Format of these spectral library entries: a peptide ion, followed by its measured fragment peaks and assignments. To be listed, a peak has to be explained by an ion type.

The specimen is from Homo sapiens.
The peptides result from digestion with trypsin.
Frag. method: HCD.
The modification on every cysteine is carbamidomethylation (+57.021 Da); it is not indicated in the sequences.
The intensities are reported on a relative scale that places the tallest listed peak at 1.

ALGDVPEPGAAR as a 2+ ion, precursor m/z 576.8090
ion at 143.120, 0.02 "int(LG-CO)"
ion at 157.135, 0.20 "a2"
ion at 171.115, 0.03 "int(LG)"
ion at 175.121, 0.05 "y1"
ion at 185.130, 0.14 "b2"
ion at 199.110, 0.02 "int(PE-CO)"
ion at 226.121, 0.02 "int(PGA)"
ion at 227.105, 0.05 "int(PE)"
ion at 242.152, 0.03 "b3"
ion at 272.127, 0.06 "int(GDV)"
ion at 286.143, 0.08 "int(LGD)"
ion at 297.158, 0.02 "int(PGAA)"
ion at 339.170, 0.03 "b4-H2O"
ion at 349.189, 0.04 "y7²⁺"
ion at 357.180, 0.19 "b4"
ion at 385.211, 0.01 "int(LGDV)"
ion at 428.255, 0.11 "a5"
ion at 438.238, 0.02 "b5-H2O"
ion at 454.245, 0.02 "y5-NH3"
ion at 456.250, 0.08 "b5"
ion at 471.272, 0.26 "y5"
ion at 600.316, 0.02 "y6"
ion at 680.342, 0.03 "y7-NH3"
ion at 697.369, 1.00 "y7"
ion at 796.440, 0.13 "y8"
ion at 968.488, 0.20 "y10"
Match probability: 0.99